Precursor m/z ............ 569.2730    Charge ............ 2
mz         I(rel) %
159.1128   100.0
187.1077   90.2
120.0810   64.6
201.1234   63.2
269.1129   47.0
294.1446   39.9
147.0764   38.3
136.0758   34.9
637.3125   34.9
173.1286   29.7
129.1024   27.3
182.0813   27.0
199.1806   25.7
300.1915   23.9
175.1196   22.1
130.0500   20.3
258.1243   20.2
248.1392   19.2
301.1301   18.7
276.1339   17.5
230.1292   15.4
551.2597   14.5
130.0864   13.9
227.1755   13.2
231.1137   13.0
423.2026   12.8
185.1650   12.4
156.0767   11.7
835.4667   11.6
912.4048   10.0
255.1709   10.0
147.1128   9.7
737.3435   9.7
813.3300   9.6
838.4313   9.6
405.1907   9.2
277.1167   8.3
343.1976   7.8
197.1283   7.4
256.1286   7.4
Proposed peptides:
- SGENIPMAYR, 60%
Observed mass: 1136.531 Da
Fragment ions:
175.1196  y1
637.3125  y5
136.0758  immonium Y

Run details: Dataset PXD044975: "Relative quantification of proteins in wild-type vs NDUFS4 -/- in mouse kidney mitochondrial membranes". Source species: Mus musculus. The sample: material: kidney mitochondrial membranes; genotype: wild type; health: healthy; time: age 4-5 weeks. Digestion was done with trypsin. Instrument used: Q Exactive HF. Fragmentation used: HCD.